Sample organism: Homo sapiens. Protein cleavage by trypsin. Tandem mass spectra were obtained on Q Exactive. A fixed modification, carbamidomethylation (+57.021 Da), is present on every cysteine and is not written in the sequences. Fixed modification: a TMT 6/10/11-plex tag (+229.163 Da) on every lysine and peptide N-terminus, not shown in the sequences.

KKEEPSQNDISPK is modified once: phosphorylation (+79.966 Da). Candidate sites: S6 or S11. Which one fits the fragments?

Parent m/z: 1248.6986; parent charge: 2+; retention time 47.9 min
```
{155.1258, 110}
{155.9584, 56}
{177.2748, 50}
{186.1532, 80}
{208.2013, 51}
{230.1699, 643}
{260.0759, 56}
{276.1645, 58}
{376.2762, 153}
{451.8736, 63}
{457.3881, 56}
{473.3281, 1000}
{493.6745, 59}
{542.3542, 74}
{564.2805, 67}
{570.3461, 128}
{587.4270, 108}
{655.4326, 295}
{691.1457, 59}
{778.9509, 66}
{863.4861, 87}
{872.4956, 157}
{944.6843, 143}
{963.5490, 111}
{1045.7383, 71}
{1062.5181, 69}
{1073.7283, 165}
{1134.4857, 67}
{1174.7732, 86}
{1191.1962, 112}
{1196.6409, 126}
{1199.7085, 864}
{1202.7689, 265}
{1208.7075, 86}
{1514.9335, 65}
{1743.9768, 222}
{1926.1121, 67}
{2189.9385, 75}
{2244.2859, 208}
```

Answer: S11 (KKEEPSQNDIS(+79.97)PK). The ion evidence from b9^2 at 872.4956 and b9 at 1743.9768 matches a modified S11 and not a modification on S6.

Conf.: firm
Matched peaks:
y1 +K	376.28
y2 +P	473.33
b1 +K	587.43
b2 +K	944.68
b3 +E	1073.73
b4 +E	1202.77
b9	1743.98
b9^2	872.50
y3-H3PO4	542.35
y4-H3PO4	655.43
y9-H3PO4	1196.64
b9-H2O^2	863.49
b11-H3PO4^2	963.55
a3	1045.74
a4	1174.77
parent-H3PO4^2	1199.71
cleaved tag	230.17